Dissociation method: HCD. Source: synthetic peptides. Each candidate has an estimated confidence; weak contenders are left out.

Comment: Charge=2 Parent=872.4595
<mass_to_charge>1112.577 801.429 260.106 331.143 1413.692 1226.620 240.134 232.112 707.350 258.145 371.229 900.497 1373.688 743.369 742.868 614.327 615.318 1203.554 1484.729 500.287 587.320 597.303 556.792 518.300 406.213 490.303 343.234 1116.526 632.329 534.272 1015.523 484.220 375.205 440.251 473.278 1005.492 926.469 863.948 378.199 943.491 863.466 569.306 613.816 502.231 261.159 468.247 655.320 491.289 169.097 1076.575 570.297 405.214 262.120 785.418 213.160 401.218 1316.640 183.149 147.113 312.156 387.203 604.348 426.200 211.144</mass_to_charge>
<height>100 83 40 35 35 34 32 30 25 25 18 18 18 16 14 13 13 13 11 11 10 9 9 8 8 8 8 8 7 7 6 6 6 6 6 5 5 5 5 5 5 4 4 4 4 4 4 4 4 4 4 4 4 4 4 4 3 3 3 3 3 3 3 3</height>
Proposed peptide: GTVLFNPDVPGLQC(+57.02)VK
Confidence: 99%
Could also be: nothing close
Modified residues: carbamidomethylation on C14; Monoisotopic mass: 1742.9025 Da; Mass error: +1.1 ppm; Intensity explained: 58%; Cleavages seen: 10 of 15; Neutral mass: 1742.904 Da; Order not fixed by the main ion series: G1-V3, P10-L12, C14-V15
Assignments: 147.113 [y1], 213.160 [VL internal], 240.134 [b3-H2O], 258.145 [b3], 261.159 [LF internal], 262.120 [FN internal], 312.156 [PDV internal], 343.234 [a4], 371.229 [b4], 375.205 [LFN internal], 406.213 [y3], 426.200 [NPDV internal], 490.303 [a5], 500.287 [b5-H2O], 518.300 [b5], 534.272 [y4], 556.792 [y10²⁺], 613.816 [y11²⁺], 614.327 [b6-H2O], 615.318 [b6-NH3], 655.320 [PGLQC(+57.02)V internal], 801.429 [y7], 863.948 [prec-NH3²⁺], 900.497 [y8], 926.469 [b9-NH3], 943.491 [b9], 1015.523 [y9], 1112.577 [y10], 1226.620 [y11], 1373.688 [y12]
Likely also present: C(+57.02)VAPLSSEDFFLSGSK (2+, m/z 872.42): 260.106 [b2], 331.143 [b3], 378.199 [y4], 785.418 [y7], 1116.526 [y10], 1203.554 [y11], 1316.640 [y12], 1413.692 [y13], 1484.729 [y14]